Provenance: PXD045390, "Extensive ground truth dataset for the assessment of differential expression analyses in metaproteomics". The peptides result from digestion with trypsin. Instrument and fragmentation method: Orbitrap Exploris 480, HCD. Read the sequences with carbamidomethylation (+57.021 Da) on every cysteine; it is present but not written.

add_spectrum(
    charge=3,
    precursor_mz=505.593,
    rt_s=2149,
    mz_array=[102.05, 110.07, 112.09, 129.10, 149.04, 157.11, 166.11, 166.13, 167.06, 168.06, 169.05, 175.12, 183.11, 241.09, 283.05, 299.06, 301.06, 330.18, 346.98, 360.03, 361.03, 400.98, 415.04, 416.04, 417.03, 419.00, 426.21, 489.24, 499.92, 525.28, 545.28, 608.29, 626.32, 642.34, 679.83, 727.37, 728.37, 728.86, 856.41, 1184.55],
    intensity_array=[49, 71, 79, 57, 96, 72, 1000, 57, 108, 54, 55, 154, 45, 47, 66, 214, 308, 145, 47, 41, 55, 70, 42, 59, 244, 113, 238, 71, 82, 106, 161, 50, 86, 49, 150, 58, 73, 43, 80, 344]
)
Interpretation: RGPDVTTENVDRR (0.99)
Mods: none | Explained intensity: 58% | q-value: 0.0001 | Protein match: Probable nicotinate-nucleotide adenylyltransferase (nadD, A0A179BJC6) | Location: 6-18 | Organism: Rhizobium leguminosarum | Observed mass: 1513.757 Da | Stretches of unproven order: G2-D4, N9-D11
Assigned peaks:
166.11  y2 2+
1184.55  b11
426.21  b4
545.28  y9 2+
175.12  y1
679.83  y12 2+
330.18  y5 2+
525.28  b5
626.32  b6
499.92  precursor-NH3 3+
856.41  b8
112.09  imm(R-NH3)
157.11  y1-H2O
727.37  b7
642.34  y5-NH3
102.05  imm(E)